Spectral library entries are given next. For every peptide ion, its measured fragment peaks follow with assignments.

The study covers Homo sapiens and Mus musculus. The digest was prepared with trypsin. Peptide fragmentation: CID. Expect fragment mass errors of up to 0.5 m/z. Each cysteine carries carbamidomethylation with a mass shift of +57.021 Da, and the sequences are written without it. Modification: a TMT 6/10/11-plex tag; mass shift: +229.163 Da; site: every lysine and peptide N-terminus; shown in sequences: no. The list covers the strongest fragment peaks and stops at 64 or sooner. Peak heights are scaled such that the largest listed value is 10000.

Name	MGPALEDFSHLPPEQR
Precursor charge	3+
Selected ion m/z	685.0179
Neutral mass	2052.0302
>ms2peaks
- 626.48 | 10000 "y5"
- 714.48 | 4585 "b11++"
- 657.86 | 4031 "b10++"
- 648.94 | 3657 "b10-H2O++"
- 755.32 | 2617
- 643.80 | 1453
- 376.24 | 1321
- 1177.53 | 1208 "b9"
- 788.27 | 1068
- 700.45 | 1053
- 739.44 | 1010 "y6"
- 943.39 | 1008 "b7"
- 875.76 | 992 "b14++"
- 705.14 | 952 "b11-H2O++"
- 673.16 | 891
- 475.20 | 829
- 1040.66 | 629
- 430.13 | 625
- 669.18 | 618
- 675.02 | 600
- 662.79 | 591
- 828.41 | 589 "b6"
- 944.36 | 582 "b7 13C"
- 664.46 | 579
- 826.40 | 563
- 1159.56 | 563 "b9-H2O"
- 644.99 | 523
- 303.26 | 520 "y2"
- 789.94 | 511
- 668.09 | 499
- 676.43 | 489
- 670.14 | 489
- 712.91 | 483
- 1427.51 | 477
- 830.61 | 470
- 699.48 | 467 "b5"
- 630.17 | 440
- 554.48 | 440
- 543.22 | 438
- 861.54 | 426
- 782.64 | 421
- 674.04 | 404
- 671.82 | 401
- 702.15 | 387
- 555.66 | 383
- 586.59 | 377
- 788.97 | 359
- 876.40 | 356 "y7"
- 864.93 | 353
- 604.44 | 351
- 750.44 | 347
- 746.37 | 345
- 671.08 | 334
- 1090.60 | 330 "b8"
- 628.24 | 318
- 940.02 | 318 "b15++"
- 652.00 | 317
- 591.64 | 316
- 818.08 | 314
- 529.33 | 310 "y4"
- 825.39 | 308
- 706.32 | 303
- 701.43 | 301
- 1178.52 | 300 "b9 13C"
Chance of being right: 99%